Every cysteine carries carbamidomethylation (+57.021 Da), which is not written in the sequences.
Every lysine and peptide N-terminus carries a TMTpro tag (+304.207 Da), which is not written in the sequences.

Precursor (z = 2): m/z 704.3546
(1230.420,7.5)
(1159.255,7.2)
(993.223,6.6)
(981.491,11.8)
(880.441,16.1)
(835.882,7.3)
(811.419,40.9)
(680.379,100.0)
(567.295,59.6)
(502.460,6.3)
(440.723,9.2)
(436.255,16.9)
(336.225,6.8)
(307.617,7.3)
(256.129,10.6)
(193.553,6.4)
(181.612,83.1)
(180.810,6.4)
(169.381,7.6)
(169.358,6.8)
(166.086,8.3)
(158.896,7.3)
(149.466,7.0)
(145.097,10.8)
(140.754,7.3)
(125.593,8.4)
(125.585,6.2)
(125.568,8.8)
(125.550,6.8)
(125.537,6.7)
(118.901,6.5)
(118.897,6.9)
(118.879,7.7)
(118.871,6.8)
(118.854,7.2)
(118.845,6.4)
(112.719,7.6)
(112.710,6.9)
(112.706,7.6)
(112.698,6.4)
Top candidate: MMLMSTATAF
How sure: secure, 99%
Modifications: only the fixed ones; Chemical formula: C55[13C]7H103N11[15N]2O17S3; Theoretical neutral mass: 1406.6933 Da; Error: +1.0 ppm; Bond coverage: 5 of 9; From protein: Microsomal glutathione S-transferase 1 (MGST1, P10620); Protein's organism: Homo sapiens; Precursor neutral mass: 1406.695 Da; Specificity: one end was not made by the enzyme; Order taken from the database: S5-A9
Peak annotations:
(1230.420,7.5) unassigned
(1159.255,7.2) unassigned
(993.223,6.6) unassigned
(981.491,11.8) b6-18
(880.441,16.1) b5-18
(835.882,7.3) unassigned
(811.419,40.9) b4
(680.379,100.0) b3
(567.295,59.6) b2
(502.460,6.3) unassigned
(440.723,9.2) unassigned
(436.255,16.9) b1
(336.225,6.8) unassigned
(307.617,7.3) unassigned
(256.129,10.6) unassigned
(193.553,6.4) unassigned
(181.612,83.1) unassigned
(180.810,6.4) unassigned
(169.381,7.6) unassigned
(169.358,6.8) unassigned
(166.086,8.3) y1
(158.896,7.3) unassigned
(149.466,7.0) unassigned
(145.097,10.8) unassigned
(140.754,7.3) unassigned
(125.593,8.4) unassigned
(125.585,6.2) unassigned
(125.568,8.8) unassigned
(125.550,6.8) unassigned
(125.537,6.7) unassigned
(118.901,6.5) unassigned
(118.897,6.9) unassigned
(118.879,7.7) unassigned
(118.871,6.8) unassigned
(118.854,7.2) unassigned
(118.845,6.4) unassigned
(112.719,7.6) unassigned
(112.710,6.9) unassigned
(112.706,7.6) unassigned
(112.698,6.4) unassigned

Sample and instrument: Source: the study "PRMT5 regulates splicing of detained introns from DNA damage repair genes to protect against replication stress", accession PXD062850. Sampled organism(s): Homo sapiens. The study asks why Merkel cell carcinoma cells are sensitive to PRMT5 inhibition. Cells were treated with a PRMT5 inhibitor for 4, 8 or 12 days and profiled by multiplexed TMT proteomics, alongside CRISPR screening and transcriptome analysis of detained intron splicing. Sample conditions: material: Merkel cell carcinoma cells. The protease here was trypsin. Setup: Orbitrap Eclipse, HCD.